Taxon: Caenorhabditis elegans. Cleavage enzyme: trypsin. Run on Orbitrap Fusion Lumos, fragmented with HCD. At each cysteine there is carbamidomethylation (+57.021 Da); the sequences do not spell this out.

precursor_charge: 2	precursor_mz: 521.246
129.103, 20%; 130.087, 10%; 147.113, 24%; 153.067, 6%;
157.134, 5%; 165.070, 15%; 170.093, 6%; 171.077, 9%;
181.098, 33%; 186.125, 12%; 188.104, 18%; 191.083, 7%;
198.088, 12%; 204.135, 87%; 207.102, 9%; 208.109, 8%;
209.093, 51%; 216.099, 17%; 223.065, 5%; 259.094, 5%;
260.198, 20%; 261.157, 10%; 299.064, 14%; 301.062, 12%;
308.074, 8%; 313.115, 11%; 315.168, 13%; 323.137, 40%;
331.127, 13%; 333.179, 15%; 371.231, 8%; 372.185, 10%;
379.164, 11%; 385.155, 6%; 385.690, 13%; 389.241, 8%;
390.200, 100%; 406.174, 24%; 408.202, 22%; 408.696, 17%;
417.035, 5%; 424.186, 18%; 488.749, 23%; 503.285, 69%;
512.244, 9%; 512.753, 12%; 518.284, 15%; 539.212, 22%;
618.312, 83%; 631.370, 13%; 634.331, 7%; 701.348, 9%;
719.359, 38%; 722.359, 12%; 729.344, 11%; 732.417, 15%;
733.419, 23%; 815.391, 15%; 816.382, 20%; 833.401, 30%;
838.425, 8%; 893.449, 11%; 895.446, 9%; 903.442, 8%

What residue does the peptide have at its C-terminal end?
It is lysine (K).

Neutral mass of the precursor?
1040.477 Da, calculated as (m/z − 1.00728) × 2.

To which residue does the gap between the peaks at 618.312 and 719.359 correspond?
The gap comes to 101.047. The residue that fits is threonine (T), residue mass 101.048.

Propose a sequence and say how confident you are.
[Gln->pyro-Glu]-QPNTDLGEGK
Estimated confidence: 99%

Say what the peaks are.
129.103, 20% y1-H2O; 130.087, 10% y1-NH3; 147.113, 24% y1; 153.067, 6% ?;
157.134, 5% ?; 165.070, 15% ?; 170.093, 6% ?; 171.077, 9% ?;
181.098, 33% a2; 186.125, 12% y2-H2O; 188.104, 18% internal NT-CO; 191.083, 7% b2-H2O;
198.088, 12% internal NT-H2O; 204.135, 87% y2; 207.102, 9% ?; 208.109, 8% ?;
209.093, 51% b2; 216.099, 17% internal NT; 223.065, 5% ?; 259.094, 5% ?;
260.198, 20% ?; 261.157, 10% ?; 299.064, 14% ?; 301.062, 12% ?;
308.074, 8% ?; 313.115, 11% internal NTD-H2O; 315.168, 13% y3-H2O; 323.137, 40% b3;
331.127, 13% internal NTD; 333.179, 15% y3; 371.231, 8% ?; 372.185, 10% y4-H2O;
379.164, 11% ?; 385.155, 6% ?; 385.690, 13% ?; 389.241, 8% ?;
390.200, 100% y4; 406.174, 24% b4-H2O; 408.202, 22% y8-H2O(2+); 408.696, 17% y8-NH3(2+);
417.035, 5% ?; 424.186, 18% b4; 488.749, 23% ?; 503.285, 69% y5;
512.244, 9% prec-H2O(2+); 512.753, 12% ?; 518.284, 15% ?; 539.212, 22% b5;
618.312, 83% y6; 631.370, 13% ?; 634.331, 7% ?; 701.348, 9% y7-H2O;
719.359, 38% y7; 722.359, 12% ?; 729.344, 11% ?; 732.417, 15% ?;
733.419, 23% ?; 815.391, 15% y8-H2O; 816.382, 20% y8-NH3; 833.401, 30% y8;
838.425, 8% ?; 893.449, 11% ?; 895.446, 9% ?; 903.442, 8% ?
Probably mixed in: M[Oxidation]CTIEELK/2 at m/z 520.24, with y2 260.198, b2 308.074, y3 389.241, y4 518.284, y5 631.370, y6 732.417